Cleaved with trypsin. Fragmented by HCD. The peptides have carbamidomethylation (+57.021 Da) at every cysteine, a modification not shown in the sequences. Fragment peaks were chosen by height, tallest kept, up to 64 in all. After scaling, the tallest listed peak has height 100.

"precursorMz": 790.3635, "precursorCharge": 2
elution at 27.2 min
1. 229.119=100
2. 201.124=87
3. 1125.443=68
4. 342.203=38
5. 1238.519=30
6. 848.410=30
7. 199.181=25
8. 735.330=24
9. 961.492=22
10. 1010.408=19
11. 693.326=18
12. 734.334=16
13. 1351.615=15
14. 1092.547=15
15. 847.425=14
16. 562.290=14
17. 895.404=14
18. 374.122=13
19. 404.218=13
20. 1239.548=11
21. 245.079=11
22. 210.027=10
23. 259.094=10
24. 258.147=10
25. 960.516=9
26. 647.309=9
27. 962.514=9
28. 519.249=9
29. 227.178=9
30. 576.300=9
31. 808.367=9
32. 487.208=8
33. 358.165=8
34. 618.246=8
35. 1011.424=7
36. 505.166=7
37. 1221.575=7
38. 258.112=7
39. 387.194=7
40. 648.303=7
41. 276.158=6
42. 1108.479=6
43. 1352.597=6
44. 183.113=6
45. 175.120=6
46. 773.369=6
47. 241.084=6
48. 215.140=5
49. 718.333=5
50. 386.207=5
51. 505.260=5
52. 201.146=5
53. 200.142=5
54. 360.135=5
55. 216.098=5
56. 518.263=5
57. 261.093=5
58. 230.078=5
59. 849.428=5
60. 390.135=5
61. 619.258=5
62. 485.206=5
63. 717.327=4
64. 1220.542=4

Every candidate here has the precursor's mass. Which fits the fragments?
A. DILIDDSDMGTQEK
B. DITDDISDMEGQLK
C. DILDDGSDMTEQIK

A, which is DILIDDSDMGTQEK. Matched b and y ion counts: 12 for A, 2 for B and 4 for C.

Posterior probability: 99%
Peak annotations: 229.119 [b2], 201.124 [a2], 1125.443 [y10], 342.203 [b3], 1238.519 [y11], 199.181 [internal IL-CO], 1010.408 [y9], 693.326 [y6], 1351.615 [y12], 562.290 [y5], 404.218 [y3], 258.147 [y2-H2O], 227.178 [internal IL], 808.367 [y7], 258.112 [internal QE], 387.194 [y3-NH3], 276.158 [y2], 386.207 [y3-H2O], 505.260 [y4]
Likely interfering peptide: LDEEMLLSENQEK [z=2] - 358.165 [b3], 487.208 [b4], 518.263 [y4], 618.246 [b5], 734.334 [y6], 847.425 [y7]